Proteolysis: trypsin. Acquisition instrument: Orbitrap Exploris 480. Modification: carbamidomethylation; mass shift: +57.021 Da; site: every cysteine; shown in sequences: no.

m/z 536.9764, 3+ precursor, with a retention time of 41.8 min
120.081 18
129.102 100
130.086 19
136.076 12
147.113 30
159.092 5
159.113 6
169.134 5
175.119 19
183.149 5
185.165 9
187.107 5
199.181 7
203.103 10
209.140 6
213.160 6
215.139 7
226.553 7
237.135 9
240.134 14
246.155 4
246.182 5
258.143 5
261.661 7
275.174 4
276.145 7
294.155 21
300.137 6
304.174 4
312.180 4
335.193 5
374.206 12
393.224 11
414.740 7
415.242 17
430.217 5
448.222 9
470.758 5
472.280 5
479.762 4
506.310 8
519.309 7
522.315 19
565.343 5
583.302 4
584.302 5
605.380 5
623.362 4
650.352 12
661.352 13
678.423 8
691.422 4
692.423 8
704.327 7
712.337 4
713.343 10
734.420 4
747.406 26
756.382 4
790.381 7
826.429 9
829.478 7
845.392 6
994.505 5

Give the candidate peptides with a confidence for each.
GVHVLVEKPMALSTK [0.99]

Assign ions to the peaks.
129.102  a2
147.113  y1
747.406  y7
294.155  b3
130.086  y1-NH3
240.134  internal EK-H2O
374.206  y7(2+)
650.352  y6
393.224  b4
185.165  internal VL-CO
237.135  internal VH
506.310  b5
519.309  y5
276.145  b3-H2O
209.140  internal VH-CO
213.160  internal VL
300.137  internal PMA
335.193  y3
258.143  internal EK
159.092  y3-H2O(2+)
605.380  b6
734.420  b7

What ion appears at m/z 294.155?
The peak at m/z 294.155 is b3: the first 3 residues (GVH), charge 1+.

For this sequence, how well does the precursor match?
The expected m/z is 536.9762, making the error +0.3 ppm.